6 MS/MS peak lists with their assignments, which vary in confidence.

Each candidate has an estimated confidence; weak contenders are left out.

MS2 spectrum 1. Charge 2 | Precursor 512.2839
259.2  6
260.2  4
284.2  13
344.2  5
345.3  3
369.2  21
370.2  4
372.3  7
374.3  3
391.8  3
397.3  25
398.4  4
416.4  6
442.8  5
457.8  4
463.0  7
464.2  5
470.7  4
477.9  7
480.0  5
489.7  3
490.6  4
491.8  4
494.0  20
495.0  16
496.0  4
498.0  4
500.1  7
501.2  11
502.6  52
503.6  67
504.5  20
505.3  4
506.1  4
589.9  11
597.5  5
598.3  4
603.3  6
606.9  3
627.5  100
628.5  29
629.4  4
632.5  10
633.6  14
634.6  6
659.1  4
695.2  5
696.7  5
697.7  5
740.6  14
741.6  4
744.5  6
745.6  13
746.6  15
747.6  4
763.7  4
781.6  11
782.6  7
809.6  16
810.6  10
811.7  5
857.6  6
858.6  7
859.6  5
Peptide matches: not identified

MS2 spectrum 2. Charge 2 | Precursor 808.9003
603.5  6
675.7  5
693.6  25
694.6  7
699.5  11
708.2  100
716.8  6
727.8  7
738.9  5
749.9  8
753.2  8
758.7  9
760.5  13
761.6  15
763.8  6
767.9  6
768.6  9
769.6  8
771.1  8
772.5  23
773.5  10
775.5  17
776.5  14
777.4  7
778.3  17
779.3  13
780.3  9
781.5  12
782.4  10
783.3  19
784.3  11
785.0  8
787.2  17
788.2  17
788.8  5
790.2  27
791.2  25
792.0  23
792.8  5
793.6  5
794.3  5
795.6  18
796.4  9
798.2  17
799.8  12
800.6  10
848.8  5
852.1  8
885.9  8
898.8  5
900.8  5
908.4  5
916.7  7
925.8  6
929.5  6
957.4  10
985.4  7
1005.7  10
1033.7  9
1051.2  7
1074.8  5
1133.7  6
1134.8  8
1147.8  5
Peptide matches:
  TTPLAQDETGTQAQR [50%]
Ions assigned: {"708.2": "y13^2+", "761.6": "y7", "1005.7": "y9", "758.7": "y14^2+", "603.5": "y5", "1133.7": "y10"}

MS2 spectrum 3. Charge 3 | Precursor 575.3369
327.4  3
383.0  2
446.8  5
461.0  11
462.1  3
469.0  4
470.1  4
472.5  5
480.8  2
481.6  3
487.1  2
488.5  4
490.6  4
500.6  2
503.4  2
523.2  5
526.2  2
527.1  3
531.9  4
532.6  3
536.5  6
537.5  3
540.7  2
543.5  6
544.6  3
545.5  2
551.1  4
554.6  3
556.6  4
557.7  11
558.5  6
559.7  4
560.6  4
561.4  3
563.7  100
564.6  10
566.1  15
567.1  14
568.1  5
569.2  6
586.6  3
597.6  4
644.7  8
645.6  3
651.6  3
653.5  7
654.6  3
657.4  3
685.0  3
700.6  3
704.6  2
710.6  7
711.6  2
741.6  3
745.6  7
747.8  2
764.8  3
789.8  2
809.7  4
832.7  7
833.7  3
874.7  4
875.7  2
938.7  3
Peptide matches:
  LHSILSLQSTTPVTVK [90%]
Modified residues: none
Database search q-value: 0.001
Order taken from the database: L1-S6, P12-K16
Ions assigned: {"644.7": "y6", "832.7": "y8", "745.6": "y7", "543.5": "y5", "764.8": "b7", "645.6": "y6 isotope", "833.7": "y8 isotope", "651.6": "b6"}

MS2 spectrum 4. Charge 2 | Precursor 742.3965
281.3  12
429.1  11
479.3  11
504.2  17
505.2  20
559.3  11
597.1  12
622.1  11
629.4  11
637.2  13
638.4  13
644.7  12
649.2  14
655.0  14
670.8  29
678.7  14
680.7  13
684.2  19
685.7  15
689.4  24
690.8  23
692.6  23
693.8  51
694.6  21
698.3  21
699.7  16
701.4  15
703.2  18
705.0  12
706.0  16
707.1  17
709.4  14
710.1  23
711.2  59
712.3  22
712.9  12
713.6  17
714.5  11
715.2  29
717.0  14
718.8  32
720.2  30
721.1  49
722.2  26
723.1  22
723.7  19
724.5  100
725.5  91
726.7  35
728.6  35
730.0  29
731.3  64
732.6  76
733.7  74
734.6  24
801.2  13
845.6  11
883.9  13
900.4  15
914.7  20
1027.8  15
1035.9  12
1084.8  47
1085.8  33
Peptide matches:
  ASQIGLSIHQTSNK [50%]
Ions assigned: {"1084.8": "y10", "1085.8": "y10 isotope", "707.1": "y13^2+", "559.3": "y5-18"}

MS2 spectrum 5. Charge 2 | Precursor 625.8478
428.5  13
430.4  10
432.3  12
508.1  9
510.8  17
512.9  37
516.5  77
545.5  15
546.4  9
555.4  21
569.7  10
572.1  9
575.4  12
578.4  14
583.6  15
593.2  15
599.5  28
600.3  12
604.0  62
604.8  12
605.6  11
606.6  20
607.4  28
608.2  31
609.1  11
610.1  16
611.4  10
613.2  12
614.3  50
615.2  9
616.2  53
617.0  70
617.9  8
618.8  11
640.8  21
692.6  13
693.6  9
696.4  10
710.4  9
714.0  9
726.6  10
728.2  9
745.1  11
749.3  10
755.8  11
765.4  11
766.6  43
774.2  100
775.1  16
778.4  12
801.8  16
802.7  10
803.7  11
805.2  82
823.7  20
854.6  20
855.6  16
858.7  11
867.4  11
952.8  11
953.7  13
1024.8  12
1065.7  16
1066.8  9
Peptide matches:
  LLAVDIAGHEGR [25%]
Ions assigned: {"617.0": "precursor-18^2+", "512.9": "y10^2+", "607.4": "b6-18", "555.4": "y5", "696.4": "b7"}

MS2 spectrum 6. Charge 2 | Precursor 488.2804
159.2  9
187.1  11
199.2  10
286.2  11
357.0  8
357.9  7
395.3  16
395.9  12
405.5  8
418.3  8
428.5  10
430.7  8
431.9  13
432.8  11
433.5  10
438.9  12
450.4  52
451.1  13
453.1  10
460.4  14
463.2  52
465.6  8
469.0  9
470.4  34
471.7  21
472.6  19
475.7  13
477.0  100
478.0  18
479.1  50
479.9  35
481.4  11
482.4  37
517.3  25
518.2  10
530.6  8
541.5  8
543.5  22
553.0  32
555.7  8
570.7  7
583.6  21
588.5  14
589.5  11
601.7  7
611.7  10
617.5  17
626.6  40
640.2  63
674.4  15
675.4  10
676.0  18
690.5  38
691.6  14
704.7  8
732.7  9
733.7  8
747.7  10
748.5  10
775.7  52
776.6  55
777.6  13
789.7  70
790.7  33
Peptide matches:
  SVVFGELPK [35%]
Ions assigned: {"789.7": "y7", "479.1": "precursor-18^2+", "690.5": "y6", "790.7": "y7 isotope", "543.5": "y5", "691.6": "y6 isotope", "286.2": "b3", "187.1": "b2", "433.5": "b4", "159.2": "a2", "732.7": "b7", "704.7": "a7", "601.7": "b6-18"}

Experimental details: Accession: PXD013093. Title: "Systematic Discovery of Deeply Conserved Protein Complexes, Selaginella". Sample origin: Selaginella moellendorffii. Co-fractionation mass spectrometry of a native protein extract from the spike moss Selaginella moellendorffii to discover conserved protein complexes. One extract from green tissue was separated by size exclusion chromatography and by a triple-column ion exchange series, and each fraction was analysed by LC-MS/MS. The proteins underwent trypsin digestion. The data come from Orbitrap Fusion Lumos. The fragment scans are low resolution (about ±0.5 m/z).